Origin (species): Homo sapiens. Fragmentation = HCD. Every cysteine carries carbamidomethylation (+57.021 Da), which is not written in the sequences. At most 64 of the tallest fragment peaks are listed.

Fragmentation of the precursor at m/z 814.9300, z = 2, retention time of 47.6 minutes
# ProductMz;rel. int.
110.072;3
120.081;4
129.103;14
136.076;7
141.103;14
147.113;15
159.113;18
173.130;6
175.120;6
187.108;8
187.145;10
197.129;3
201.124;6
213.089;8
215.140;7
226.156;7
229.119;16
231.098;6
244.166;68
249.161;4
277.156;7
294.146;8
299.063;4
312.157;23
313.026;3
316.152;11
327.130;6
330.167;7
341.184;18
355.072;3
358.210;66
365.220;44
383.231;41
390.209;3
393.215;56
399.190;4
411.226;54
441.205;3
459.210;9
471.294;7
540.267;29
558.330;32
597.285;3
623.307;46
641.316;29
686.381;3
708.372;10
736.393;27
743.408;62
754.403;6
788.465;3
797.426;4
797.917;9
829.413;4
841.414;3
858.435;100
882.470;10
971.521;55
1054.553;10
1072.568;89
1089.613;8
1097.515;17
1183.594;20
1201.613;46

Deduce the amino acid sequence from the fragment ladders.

The neutral mass is 1627.845 Da for the 2+ precursor at m/z 814.9300.

In the y series, reading runs from the C-terminus and begins at water plus a proton (19.018):
y1 147.113: +128.095 = K
y2 244.166: +97.053 = P
y3 358.210: +114.044 = N
y4 471.294: +113.084 = L/I
y5 558.330: +87.036 = S
y6 686.381: +128.051 = Q
y7 743.408: +57.027 = G
y8 858.435: +115.027 = D
y9 971.521: +113.086 = L/I
y10 1072.568: +101.047 = T
y11 1201.613: +129.045 = E
Subtract the last y ion from the whole peptide (MH+): 427.24 = an unresolved gap

These steps get as far as (427.24 Da)ETLDGQSLNPK, leaving the gaps open. I and L are not distinguished.

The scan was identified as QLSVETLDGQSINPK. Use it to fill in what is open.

427.24: QLSV, 427.243 by calculation
Calculated mass 1627.842 Da; observed 1627.845 Da.

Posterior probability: 99%
Fragment assignments: [(858.435, "y8"), (1072.568, "y10"), (244.166, "y2"), (358.210, "y3"), (743.408, "y7"), (971.521, "y9"), (411.226, "b4-NH3"), (1201.613, "y11"), (558.330, "y5"), (641.316, "b6-NH3"), (540.267, "b5-NH3"), (312.157, "b3-NH3"), (1183.594, "y11-H2O"), (159.113, "int(SV-CO)"), (341.184, "y3-NH3"), (229.119, "int(VE)"), (147.113, "y1"), (129.103, "y1-H2O"), (316.152, "int(SVE)"), (1054.553, "y10-H2O"), (187.145, "int(TL-CO)"), (459.210, "int(ETLD)"), (187.108, "int(SV)"), (213.089, "int(ET-H2O)"), (215.140, "int(TL)"), (471.294, "y4"), (330.167, "int(VET)"), (226.156, "y2-H2O"), (173.130, "int(LS-CO)"), (201.124, "int(LS)"), (754.403, "b7-NH3"), (231.098, "int(ET)"), (686.381, "y6"), (841.414, "y8-NH3"), (197.129, "int(TL-H2O)")]